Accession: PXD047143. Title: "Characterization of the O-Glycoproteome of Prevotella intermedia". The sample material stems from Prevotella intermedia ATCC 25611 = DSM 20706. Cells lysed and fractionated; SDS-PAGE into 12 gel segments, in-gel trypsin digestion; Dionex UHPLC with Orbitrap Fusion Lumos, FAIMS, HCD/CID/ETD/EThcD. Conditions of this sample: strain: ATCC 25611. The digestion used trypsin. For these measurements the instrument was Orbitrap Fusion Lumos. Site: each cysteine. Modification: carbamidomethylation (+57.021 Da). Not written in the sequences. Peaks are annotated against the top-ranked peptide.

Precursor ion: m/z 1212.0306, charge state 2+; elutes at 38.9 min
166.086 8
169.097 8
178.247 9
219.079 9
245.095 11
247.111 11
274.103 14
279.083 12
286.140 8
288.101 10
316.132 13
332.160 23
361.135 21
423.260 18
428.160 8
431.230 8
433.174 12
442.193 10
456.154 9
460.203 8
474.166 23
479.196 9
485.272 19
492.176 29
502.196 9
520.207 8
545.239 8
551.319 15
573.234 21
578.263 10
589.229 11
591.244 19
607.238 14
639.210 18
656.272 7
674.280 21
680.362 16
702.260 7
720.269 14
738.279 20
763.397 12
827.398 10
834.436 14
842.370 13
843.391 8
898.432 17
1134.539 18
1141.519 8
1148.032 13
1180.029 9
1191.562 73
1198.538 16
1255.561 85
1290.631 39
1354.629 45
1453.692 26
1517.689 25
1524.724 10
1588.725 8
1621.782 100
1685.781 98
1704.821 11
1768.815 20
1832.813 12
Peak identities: [(423.26, "y3 +YLK"), (551.32, "y4 +Q"), (680.36, "y5 +E"), (827.40, "y6 +M(ox)"), (898.43, "y7 +A"), (1141.52, "y9 +NE"), (1198.54, "y10 +G"), (1255.56, "y11 +G"), (1354.63, "y12 +V"), (1517.69, "y13 +Y"), (1588.73, "y14 +A"), (1685.78, "y15 +P"), (843.39, "y15^2+"), (1832.81, "y16 +M(ox)"), (219.08, "b2 +MS"), (492.18, "b5 +SAD"), (591.24, "b6 +V"), (738.28, "b7 +M(ox)"), (763.40, "y6-CH4SO"), (834.44, "y7-CH4SO"), (1134.54, "y10-CH4SO"), (1191.56, "y11-CH4SO"), (1290.63, "y12-CH4SO"), (1453.69, "y13-CH4SO"), (1524.72, "y14-CH4SO"), (1621.78, "y15-CH4SO"), (1768.82, "y16-CH4SO"), (288.10, "b3-H2O"), (474.17, "b5-H2O"), (573.23, "b6-H2O"), (674.28, "b7-CH4SO"), (720.27, "b7-H2O"), (842.37, "b9-CH4SO"), (1180.03, "precursor-CH4SO^2+"), (169.10, "int PA"), (245.10, "int M(ox)P"), (247.11, "int VM(ox)"), (274.10, "int SAD"), (286.14, "int ADV"), (316.13, "int M(ox)PA"), (332.16, "int PAY"), (361.14, "int SSAD"), (431.23, "int PAYV"), (433.17, "int ADVM(ox)"), (479.20, "int M(ox)PAY")]
Proposed sequence: MSSADVM(ox)PAYVGGNEAM(ox)EQYLK
How sure: near certain, 99%
Mods: oxidation on M7 and oxidation on M17
Chemical formula: C102H159N25O37S3
Calculated monoisotopic mass: 2422.0491 Da
Share of listed intensity explained: 84%
Neutral mass: 2422.047 Da
Residues whose order the peaks leave open: M1-S2, S3-D5, N14-E15, Y20-K22